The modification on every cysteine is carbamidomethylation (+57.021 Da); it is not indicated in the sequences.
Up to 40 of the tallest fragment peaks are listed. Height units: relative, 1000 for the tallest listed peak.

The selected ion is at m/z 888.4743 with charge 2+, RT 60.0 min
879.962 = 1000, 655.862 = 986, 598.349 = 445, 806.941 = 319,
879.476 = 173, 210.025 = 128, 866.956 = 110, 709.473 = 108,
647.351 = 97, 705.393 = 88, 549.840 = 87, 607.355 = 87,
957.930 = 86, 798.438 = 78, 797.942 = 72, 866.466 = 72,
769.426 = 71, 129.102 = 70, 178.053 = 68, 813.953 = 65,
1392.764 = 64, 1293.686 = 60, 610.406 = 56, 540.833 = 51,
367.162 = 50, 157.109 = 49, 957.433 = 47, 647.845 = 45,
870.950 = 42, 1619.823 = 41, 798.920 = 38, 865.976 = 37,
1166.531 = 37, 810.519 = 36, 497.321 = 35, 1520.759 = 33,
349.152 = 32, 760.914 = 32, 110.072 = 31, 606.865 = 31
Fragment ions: y3-H2O 349.152, y3 367.162, b4 497.321, b9++ 540.833, b10++ 598.349, b5 610.406, b11-NH3++ 647.351, b11++ 655.862, b12++ 705.393, b6 709.473, b13-NH3++ 760.914, b13++ 769.426, b14++ 797.942, b14++ isotope 798.438, b7 810.519, prec-H2O++ 879.476, prec-NH3++ 879.962, y10 1166.531, b11-NH3 1293.686, b12-NH3 1392.764, y13 1520.759, y14 1619.823
Match: RVLQIVTNRDDVQGY
Est. probability: 0.99
Other candidates: none close
Calculated monoisotopic mass: 1774.9326 Da; Precursor error: +0.8 ppm; Explained intensity: 72%; From protein: AP-2 complex subunit alpha-1 (AP2A1, O95782); Precursor neutral mass: 1774.934 Da; Residues the ladder does not order: L3-Q4, N8-R9

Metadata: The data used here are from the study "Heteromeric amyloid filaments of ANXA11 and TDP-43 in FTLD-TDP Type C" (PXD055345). Sample: Homo sapiens. Conditions of this sample: material: prefrontal cortex, sarkosyl-insoluble filament extract; clinical group: FTLD-TDP type C; extract: sarkosyl-insoluble, chymotrypsin digest; fraction: 3. Digested with chymotrypsin. Instrument: Q Exactive Plus; fragmentation: HCD.